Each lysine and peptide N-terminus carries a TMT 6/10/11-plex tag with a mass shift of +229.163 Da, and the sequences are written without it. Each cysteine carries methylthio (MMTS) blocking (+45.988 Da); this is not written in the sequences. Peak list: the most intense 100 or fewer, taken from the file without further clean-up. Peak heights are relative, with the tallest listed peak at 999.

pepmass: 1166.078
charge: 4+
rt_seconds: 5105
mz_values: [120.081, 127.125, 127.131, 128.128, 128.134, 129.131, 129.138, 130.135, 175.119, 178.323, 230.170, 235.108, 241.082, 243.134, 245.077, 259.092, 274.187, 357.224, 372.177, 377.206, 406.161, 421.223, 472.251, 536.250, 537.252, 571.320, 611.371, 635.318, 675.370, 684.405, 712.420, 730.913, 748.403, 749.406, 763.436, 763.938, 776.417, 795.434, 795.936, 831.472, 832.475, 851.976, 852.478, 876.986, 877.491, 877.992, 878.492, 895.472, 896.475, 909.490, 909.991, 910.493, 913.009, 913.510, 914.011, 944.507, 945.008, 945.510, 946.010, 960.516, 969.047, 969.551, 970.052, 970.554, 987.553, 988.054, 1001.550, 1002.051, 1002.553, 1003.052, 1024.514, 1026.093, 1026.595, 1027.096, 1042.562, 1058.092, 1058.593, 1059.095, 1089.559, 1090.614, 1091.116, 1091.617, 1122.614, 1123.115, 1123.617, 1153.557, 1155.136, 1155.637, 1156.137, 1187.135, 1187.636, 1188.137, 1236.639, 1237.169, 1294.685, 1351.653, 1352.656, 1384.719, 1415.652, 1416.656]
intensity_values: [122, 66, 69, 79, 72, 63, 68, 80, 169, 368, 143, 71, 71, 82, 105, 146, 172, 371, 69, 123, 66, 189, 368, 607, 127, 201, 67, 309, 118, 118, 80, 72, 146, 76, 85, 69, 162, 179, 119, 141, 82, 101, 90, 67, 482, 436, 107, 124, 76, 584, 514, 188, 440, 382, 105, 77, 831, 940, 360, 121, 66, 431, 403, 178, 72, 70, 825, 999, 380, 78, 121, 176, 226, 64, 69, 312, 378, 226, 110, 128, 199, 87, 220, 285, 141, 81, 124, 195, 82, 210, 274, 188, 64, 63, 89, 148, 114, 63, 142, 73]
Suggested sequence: M(ox)LGQTPTKEELDAIIEEVDEDGSGTIDFEEFLVMMVR - very high, 99%
Mods: oxidation on M1
Backbone bonds with an ion: 14 of 36
Protein: Troponin C, skeletal muscle (Tnnc2, P20801)
Taxon: Mus musculus
Explained peaks: {"175.119": "y1", "274.187": "y2", "377.206": "b1", "675.370": "b4", "776.417": "b5", "730.913": "b9(2+)", "795.434": "b10(2+)", "851.976": "b11(2+)", "909.490": "b12(2+)", "945.008": "b13(2+)", "1001.550": "b14(2+)", "1058.092": "b15(2+)", "1122.614": "b16(2+)", "1187.135": "b17(2+)", "611.371": "b4-CH4SO", "712.420": "b5-CH4SO", "372.177": "int EEL", "406.161": "int FEE", "120.081": "imm(F)", "230.170": "cleaved tag", "127.125": "reporter", "127.131": "reporter", "128.128": "reporter", "128.134": "reporter", "129.131": "reporter", "129.138": "reporter", "130.135": "reporter", "795.936": "b10(2+) 13C", "852.478": "b11(2+) 13C", "909.991": "b12(2+) 13C", "910.493": "b12(2+) 13C2", "945.510": "b13(2+) 13C", "946.010": "b13(2+) 13C2", "1002.051": "b14(2+) 13C", "1002.553": "b14(2+) 13C2", "1003.052": "b14(2+) 13C3", "1058.593": "b15(2+) 13C", "1059.095": "b15(2+) 13C2", "1123.115": "b16(2+) 13C", "1123.617": "b16(2+) 13C2", "1187.636": "b17(2+) 13C", "1188.137": "b17(2+) 13C2"}

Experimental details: Material from Mus musculus was analysed. Experimental condition: strain: C57BL/6J; material: quadriceps muscle; extract: TiO2 phosphopeptide enrichment (acetyl-lysine flow-through); sex: male; mixed groups: young, aged, aged + Corylin, pooled reference. Protein cleavage by trypsin. Acquisition was done on Orbitrap Fusion Lumos.